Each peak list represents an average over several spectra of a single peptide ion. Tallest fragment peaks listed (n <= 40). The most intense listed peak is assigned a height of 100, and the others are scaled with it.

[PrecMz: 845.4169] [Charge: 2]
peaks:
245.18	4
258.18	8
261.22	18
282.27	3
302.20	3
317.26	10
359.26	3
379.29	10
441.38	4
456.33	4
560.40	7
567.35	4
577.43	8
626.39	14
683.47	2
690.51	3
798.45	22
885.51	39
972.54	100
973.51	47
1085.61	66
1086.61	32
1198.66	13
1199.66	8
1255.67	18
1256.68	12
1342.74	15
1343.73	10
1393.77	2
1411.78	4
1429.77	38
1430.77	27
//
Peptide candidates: {"FISSGLLSSATSC[Carbamidomethyl]FGR": 0.99}
Calculated mass: 1688.8192 Da
Stretches of unproven order: F1-I2, A10-T11, S12-C13, F14-R16
Interpreted peaks: 972.54 y9, 1085.61 y10, 973.51 y9 13C, 885.51 y8, 1429.77 y14, 1086.61 y10 13C, 1430.77 y14 13C, 798.45 y7, 261.22 b2, 1255.67 y12, 1342.74 y13, 626.39 y5, 1198.66 y11, 1256.68 y12 13C, 1343.73 y13 13C, 379.29 y3, 1199.66 y11 13C, 577.43 a6, 1411.78 y14-H2O, 690.51 a7

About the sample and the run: The sample material stems from Zea mays. The peptide ions were fragmented by HCD. Low-resolution MS/MS; allow 0.5 m/z on fragment masses.